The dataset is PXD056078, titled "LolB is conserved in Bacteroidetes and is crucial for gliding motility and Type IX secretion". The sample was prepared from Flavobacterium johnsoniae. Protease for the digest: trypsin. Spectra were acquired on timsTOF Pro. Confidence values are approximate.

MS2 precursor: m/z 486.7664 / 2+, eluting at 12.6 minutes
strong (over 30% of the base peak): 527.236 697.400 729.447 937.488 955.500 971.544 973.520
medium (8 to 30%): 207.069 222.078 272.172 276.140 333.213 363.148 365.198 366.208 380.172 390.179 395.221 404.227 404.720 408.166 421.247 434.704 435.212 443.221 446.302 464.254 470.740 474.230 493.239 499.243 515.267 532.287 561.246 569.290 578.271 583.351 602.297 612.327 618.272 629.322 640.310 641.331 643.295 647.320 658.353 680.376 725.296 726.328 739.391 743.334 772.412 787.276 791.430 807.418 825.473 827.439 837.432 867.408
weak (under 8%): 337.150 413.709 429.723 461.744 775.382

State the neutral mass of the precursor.
Computed: 971.518 Da. Method: (m/z − 1.00728) × 2.

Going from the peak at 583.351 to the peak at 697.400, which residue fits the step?
Spacing 114.049 -> asparagine (N), residue mass 114.043.

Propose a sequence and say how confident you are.
FQNHIVSK - 0.99

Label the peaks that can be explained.
  697.400 y6
  527.236 b4
  612.327 a5
  499.243 a4
  446.302 y4
  739.391 b6
  390.179 b3
  583.351 y5
  404.720 y7-NH3^2+
  333.213 y3
  640.310 b5
  825.473 y7
  680.376 y6-NH3
  404.227 y7-H2O^2+
  413.709 b7^2+

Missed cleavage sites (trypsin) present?
No missed cleavages.

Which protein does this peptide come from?
tRNA(Ile)-lysidine synthase (tilS, A5FHZ6), residues 5 to 12.